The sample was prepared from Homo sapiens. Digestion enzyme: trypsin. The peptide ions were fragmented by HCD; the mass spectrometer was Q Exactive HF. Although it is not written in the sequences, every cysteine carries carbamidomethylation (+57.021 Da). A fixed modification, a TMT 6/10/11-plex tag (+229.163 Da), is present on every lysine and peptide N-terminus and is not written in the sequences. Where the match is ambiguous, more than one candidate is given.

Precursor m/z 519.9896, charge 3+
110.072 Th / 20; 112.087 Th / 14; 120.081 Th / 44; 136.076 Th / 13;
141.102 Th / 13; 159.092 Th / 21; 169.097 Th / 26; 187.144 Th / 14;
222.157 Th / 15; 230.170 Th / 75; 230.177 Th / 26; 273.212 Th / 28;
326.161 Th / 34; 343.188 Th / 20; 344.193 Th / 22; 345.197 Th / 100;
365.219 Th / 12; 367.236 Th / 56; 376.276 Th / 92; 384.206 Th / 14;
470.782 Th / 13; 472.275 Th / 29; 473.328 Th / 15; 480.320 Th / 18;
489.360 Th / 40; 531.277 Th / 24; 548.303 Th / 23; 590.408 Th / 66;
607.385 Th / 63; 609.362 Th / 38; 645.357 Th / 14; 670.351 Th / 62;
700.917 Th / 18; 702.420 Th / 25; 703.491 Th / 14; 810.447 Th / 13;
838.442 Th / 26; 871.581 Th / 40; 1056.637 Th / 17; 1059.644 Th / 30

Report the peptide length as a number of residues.
9 residues in total.

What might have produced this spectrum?
#1 DWRPAITIK: 99%

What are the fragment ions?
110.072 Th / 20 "unassigned"; 112.087 Th / 14 "R-NH3 immonium"; 120.081 Th / 44 "unassigned"; 136.076 Th / 13 "unassigned";
141.102 Th / 13 "int. PA-CO"; 159.092 Th / 21 "W immonium"; 169.097 Th / 26 "int. PA"; 187.144 Th / 14 "unassigned";
222.157 Th / 15 "unassigned"; 230.170 Th / 75 "cleaved tag"; 230.177 Th / 26 "unassigned"; 273.212 Th / 28 "unassigned";
326.161 Th / 34 "unassigned"; 343.188 Th / 20 "int. WR"; 344.193 Th / 22 "b3++"; 345.197 Th / 100 "b1";
365.219 Th / 12 "unassigned"; 367.236 Th / 56 "unassigned"; 376.276 Th / 92 "y1"; 384.206 Th / 14 "b4-NH3++";
470.782 Th / 13 "unassigned"; 472.275 Th / 29 "unassigned"; 473.328 Th / 15 "unassigned"; 480.320 Th / 18 "unassigned";
489.360 Th / 40 "y2"; 531.277 Th / 24 "b2"; 548.303 Th / 23 "unassigned"; 590.408 Th / 66 "y3";
607.385 Th / 63 "y8++"; 609.362 Th / 38 "unassigned"; 645.357 Th / 14 "unassigned"; 670.351 Th / 62 "b3-NH3";
700.917 Th / 18 "unassigned"; 702.420 Th / 25 "unassigned"; 703.491 Th / 14 "y4"; 810.447 Th / 13 "unassigned";
838.442 Th / 26 "b5-NH3"; 871.581 Th / 40 "y6"; 1056.637 Th / 17 "unassigned"; 1059.644 Th / 30 "unassigned"

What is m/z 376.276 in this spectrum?
The signal at m/z 376.276 corresponds to y1, namely the last residue (K), charge 1+.

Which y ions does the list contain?
y1, y2, y3, y4, y6 and y8.

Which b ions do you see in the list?
b1, b2 and b3.

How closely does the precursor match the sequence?
Error in ppm: +1.6 (calculated m/z 519.9888).